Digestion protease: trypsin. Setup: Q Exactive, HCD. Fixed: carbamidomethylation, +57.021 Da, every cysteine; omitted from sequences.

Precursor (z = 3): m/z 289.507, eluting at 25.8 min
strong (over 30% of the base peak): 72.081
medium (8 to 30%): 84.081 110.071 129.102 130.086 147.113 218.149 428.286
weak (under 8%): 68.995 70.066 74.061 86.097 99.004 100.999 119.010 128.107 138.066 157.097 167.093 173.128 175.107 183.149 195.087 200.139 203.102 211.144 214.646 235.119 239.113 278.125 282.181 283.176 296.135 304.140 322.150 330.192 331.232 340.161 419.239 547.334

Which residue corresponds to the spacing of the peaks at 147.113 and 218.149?
With a residue mass of 71.037, alanine (A) matches the gap of 71.036.

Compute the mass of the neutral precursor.
Computed: 865.499 Da. Method: (m/z − 1.00728) × 3.

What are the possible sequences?
VTTHPLAK
Confidence: 99%

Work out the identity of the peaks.
imm P 70.066; imm V 72.081; y1^2 74.061; imm K-NH3 84.081; imm L/I 86.097; imm H 110.071; y1-H2O 129.102; y1-NH3 130.086; y1 147.113; a2 173.128; int TT-CO 175.107; int PL-CO 183.149; y2-H2O 200.139; int TT 203.102; int PL 211.144; y4^2 214.646; y2 218.149; int HP 235.119; int TH 239.113; int PLA 282.181; y5^2 283.176; int TTH-H2O 322.150; y3 331.232; int TTH 340.161; int HPLA 419.239; y4 428.286

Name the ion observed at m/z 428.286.
That's y4 at m/z 428.286, in other words the last 4 residues (PLAK), charge 1+.

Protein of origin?
Parkinson disease protein 7 (PARK7, Q99497), residues 123 to 130.

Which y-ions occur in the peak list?
y1, y2, y3, y4 and y5.

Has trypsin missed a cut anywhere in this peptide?
No missed cleavages.